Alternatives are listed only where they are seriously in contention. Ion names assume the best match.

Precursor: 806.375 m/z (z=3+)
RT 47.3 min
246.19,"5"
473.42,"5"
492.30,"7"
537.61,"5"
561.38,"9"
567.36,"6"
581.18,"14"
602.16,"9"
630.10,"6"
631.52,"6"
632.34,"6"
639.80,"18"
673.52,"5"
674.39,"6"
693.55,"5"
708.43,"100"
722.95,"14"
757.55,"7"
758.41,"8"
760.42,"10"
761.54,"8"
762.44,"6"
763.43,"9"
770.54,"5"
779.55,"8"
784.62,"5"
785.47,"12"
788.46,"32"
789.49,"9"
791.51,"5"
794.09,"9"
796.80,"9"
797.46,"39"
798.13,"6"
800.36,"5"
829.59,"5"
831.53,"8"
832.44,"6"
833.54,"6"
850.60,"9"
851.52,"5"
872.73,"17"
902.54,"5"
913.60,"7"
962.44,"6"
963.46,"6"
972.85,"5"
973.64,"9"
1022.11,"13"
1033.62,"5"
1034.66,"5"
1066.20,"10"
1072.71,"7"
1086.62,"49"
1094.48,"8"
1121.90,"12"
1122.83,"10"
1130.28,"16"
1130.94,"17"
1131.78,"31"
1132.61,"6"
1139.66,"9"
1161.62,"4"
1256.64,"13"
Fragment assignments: 246.19 -> y2 +AR, 760.42 -> y8, 831.53 -> y9 +A, 902.54 -> y10 +A, 973.64 -> y11 +A, 1256.64 -> y14 +PGE, 1066.20 -> y23^2, 785.47 -> b7, 913.60 -> b8 +Q, 1161.62 -> b10 +PE(na), 722.95 -> b13^2 +PGE, 758.41 -> b14^2 +A, 794.09 -> b15^2 +A, 829.59 -> b16^2 +A, 1022.11 -> b21^2, 1086.62 -> b22^2 +E, 1121.90 -> b23^2 +A
Sequence: (tmt)-GPGASGEQPEPGEAAAGGAAEEAR plus a sodium ion in place of a proton (+21.982 Da), site not determined (toss-up, 40%) or anything else (toss-up, 60%)

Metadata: Organism: Homo sapiens. Digest: trypsin. MS/MS on Orbitrap Fusion Lumos, fragmentation by CID. The fragment scans are low resolution (about ±0.5 m/z).